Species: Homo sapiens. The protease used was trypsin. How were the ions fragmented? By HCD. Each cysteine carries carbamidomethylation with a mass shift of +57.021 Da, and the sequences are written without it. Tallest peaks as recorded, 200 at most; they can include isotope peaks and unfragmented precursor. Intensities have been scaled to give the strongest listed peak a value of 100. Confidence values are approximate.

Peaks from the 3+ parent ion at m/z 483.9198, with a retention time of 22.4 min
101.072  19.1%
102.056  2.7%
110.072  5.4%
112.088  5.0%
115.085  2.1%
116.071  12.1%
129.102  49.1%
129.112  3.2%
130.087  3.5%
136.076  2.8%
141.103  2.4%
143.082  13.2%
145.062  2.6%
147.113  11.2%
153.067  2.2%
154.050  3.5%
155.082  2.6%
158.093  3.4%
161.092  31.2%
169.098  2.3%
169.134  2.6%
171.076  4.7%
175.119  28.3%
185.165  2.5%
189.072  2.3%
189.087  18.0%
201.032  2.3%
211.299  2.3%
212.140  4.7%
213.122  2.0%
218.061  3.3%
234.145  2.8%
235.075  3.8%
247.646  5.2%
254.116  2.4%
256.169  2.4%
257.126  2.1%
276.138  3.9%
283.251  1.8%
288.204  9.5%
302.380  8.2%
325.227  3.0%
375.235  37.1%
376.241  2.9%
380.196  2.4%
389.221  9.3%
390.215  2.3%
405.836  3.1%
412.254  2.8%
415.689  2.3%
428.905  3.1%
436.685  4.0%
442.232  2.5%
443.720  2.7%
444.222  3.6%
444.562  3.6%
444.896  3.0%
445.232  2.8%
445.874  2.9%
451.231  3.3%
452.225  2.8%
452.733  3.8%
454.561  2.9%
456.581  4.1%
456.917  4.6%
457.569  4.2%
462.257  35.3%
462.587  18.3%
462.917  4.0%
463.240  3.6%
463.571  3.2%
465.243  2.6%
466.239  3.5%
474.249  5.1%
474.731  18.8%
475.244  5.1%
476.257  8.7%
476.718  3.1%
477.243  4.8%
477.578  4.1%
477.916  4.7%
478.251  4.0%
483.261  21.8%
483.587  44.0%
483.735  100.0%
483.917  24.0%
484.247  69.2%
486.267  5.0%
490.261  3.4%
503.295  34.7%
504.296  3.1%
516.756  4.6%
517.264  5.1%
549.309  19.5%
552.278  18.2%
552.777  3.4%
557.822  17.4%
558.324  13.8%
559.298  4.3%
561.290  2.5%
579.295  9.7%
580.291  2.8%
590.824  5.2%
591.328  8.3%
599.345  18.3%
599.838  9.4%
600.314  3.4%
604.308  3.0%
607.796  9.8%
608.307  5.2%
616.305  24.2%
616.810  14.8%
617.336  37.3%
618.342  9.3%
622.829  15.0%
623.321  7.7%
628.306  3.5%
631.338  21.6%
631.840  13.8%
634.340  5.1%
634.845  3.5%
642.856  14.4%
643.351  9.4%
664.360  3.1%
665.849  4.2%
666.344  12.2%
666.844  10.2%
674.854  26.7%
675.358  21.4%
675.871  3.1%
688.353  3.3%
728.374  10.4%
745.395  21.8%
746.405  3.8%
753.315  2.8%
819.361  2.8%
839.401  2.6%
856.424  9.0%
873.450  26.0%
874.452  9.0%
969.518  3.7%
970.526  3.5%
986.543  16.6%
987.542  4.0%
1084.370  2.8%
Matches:
  TSM(+15.99)KIQQNQSIR, 99%
Mods: oxidation on M3
Elemental formula: C58H104N20O21S
Mass error: -2.1 ppm
Share of listed intensity explained: 46%
Bonds covered: 11 of 11
Precursor neutral mass: 1448.738 Da
Peak identities:
- 175.119: y1+
- 288.204: y2+
- 375.235: y3+
- 503.295: y4+
- 617.336: y5+
- 745.395: y6+
- 873.450: y7+
- 986.543: y8+
- 557.822: y9++
- 631.338: y10++
- 674.854: y11++
- 189.087: b2+
- 158.093: y1-NH3+
- 486.267: y4-NH3+
- 600.314: y5-NH3+
- 728.374: y6-NH3+
- 856.424: y7-NH3+
- 969.518: y8-NH3+
- 549.309: y9-NH3++
- 622.829: y10-NH3++
- 642.856: y11-CH4SO++
- 665.849: y11-H2O++
- 666.344: y11-NH3++
- 171.076: b2-H2O+
- 161.092: a2+
- 462.587: precursor-CH4SO+++
- 477.916: precursor-H2O+++
- 483.917: precursor+++
- 235.075: SM(+15.99) internal
- 257.126: QQ internal
- 276.138: M(+15.99)K internal
- 389.221: M(+15.99)KI internal
- 476.257: SM(+15.99)KI internal
- 101.072: Imm-Q
- 112.088: Imm-R-NH3
- 129.112: Imm-R
- 376.241: y3+ 13C
- 462.917: precursor-CH4SO+++ 13C
- 478.251: precursor-H2O+++ 13C
- 504.296: y4+ 13C
- 558.324: y9++ 13C
- 618.342: y5+ 13C
- 631.840: y10++ 13C
- 666.844: y11-NH3++ 13C
- 675.358: y11++ 13C
- 746.405: y6+ 13C
- 874.452: y7+ 13C
- 970.526: y8-NH3+ 13C
- 987.542: y8+ 13C